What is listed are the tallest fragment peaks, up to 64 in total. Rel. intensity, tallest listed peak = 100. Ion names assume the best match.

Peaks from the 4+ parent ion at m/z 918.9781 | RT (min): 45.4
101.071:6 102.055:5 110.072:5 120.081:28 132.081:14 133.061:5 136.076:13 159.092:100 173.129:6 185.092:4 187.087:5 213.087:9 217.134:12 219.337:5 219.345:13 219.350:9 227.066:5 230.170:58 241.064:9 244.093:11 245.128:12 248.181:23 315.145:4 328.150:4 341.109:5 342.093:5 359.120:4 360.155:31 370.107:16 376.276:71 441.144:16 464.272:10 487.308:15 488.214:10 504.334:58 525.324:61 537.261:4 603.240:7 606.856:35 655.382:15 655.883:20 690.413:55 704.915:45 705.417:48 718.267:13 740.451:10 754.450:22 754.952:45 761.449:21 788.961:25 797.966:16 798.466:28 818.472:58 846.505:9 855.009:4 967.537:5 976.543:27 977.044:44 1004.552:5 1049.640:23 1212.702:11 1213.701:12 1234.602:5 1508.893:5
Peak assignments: y1 at 376.28; y2 at 504.33; y3 at 690.41; y4 at 761.45; y5 at 818.47; y6 at 1004.55; y8 at 1234.60; b2 at 464.27; b5 at 1049.64; b5++ at 525.32; b6 at 1212.70; b6++ at 606.86; b7++ at 655.38; b8++ at 704.92; b9++ at 754.45; b10++ at 797.97; b13++ at 976.54; y2-NH3 at 487.31; b10-H2O++ at 788.96; b13-H2O++ at 967.54; int. DP-CO at 185.09; int. DP at 213.09; int. PF-CO at 217.13; int. DQ at 244.09; int. PF at 245.13; int. WQ at 315.15; int. DQD at 359.12; int. DPF at 360.16; int. PFDQ at 488.21; int. PFDQD at 603.24; int. PFDQDD at 718.27; imm(Q) at 101.07; imm(E) at 102.06; imm(F) at 120.08; imm(Y) at 136.08; imm(W) at 159.09; cleaved tag at 230.17; b7++ 13C at 655.88; b8++ 13C at 705.42; b10++ 13C at 798.47; b13++ 13C at 977.04; b6 13C at 1213.70
Rank 1: (tmt)-SFIK(tmt)DYPVVSIEDPFDQDDWGAWQK(tmt) [0.99]
Mods: a TMT 6/10/11-plex tag on the N-terminus, a TMT 6/10/11-plex tag on K4 and a TMT 6/10/11-plex tag on K25 | Chemical formula: C163[13C]12H253N34[15N]3O49 | Theoretical neutral mass: 3671.8756 Da | Share of listed intensity explained: 83% | Backbone bonds with an ion: 15 of 24 | Species: Homo sapiens | Order not fixed by the main ion series: S1-F2, I3-D5, I11-D13, P14-Q17

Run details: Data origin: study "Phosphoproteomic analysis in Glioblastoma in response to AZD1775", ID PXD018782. Sample organism: Homo sapiens. Peptides were produced with trypsin as the protease. The fragmentation method was HCD.